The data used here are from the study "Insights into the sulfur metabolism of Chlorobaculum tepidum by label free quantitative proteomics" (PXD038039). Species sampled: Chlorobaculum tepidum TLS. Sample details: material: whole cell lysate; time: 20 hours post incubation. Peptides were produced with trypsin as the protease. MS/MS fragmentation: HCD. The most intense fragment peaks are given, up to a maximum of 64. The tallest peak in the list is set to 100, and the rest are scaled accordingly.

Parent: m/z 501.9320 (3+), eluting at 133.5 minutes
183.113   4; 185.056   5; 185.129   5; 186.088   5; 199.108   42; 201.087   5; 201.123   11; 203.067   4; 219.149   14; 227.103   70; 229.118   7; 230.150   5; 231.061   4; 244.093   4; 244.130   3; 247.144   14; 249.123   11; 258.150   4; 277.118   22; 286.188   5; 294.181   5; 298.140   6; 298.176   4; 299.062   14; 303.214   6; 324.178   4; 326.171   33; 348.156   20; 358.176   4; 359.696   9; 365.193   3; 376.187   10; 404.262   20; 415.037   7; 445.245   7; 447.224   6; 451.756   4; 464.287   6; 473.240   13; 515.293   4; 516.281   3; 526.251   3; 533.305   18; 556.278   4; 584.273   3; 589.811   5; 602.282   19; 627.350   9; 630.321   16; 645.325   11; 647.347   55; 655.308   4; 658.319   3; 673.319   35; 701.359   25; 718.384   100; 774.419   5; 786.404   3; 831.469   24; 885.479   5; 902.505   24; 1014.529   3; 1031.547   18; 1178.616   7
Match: PEVFEAIANETKR [99%]
Mods: none
Calculated monoisotopic mass: 1502.7729 Da
Bond coverage: 10 of 12
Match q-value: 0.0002
From protein: Serine hydroxymethyltransferase (glyA, Q8KC36)
Position in protein: 11-23
Organism: Chlorobaculum tepidum
Measured neutral mass: 1502.774 Da
Cleavage: one end was not made by the enzyme
Fragment annotation: y(6) (718.38); b(2) (227.10); y(5) (647.35); a(2) (199.11); b(6) (673.32); b(3) (326.17); y(6)-NH3 (701.36); y(8) (902.51); y(7) (831.47); internal FE (277.12); internal FEA (348.16); y(3) (404.26); b(5) (602.28); y(9) (1031.55); y(4) (533.31); y(5)-NH3 (630.32); internal VF-CO (219.15); internal VF (247.14); b(4) (473.24); internal FE-CO (249.12); a(6) (645.33); internal EV-CO (201.12); internal EVF (376.19); y(6)^2 (359.70); a(4) (445.25); internal EV (229.12); y(10) (1178.62); y(2) (303.21); internal VFEA (447.22); internal EA (201.09); y(8)-NH3 (885.48); y(2)-NH3 (286.19); internal TK (230.15); internal AI (185.13); y(10)^2 (589.81); internal AN (186.09); y(4)-H2O (515.29); a(3) (298.18); internal NE (244.09); y(5)^2 (324.18); internal EVF-H2O (358.18); y(4)-H2O^2 (258.15); b(6)-H2O (655.31); y(8)^2 (451.76); b(5)-H2O (584.27); b(7) (786.40); y(9)^2 (516.28); y(9)-NH3 (1014.53)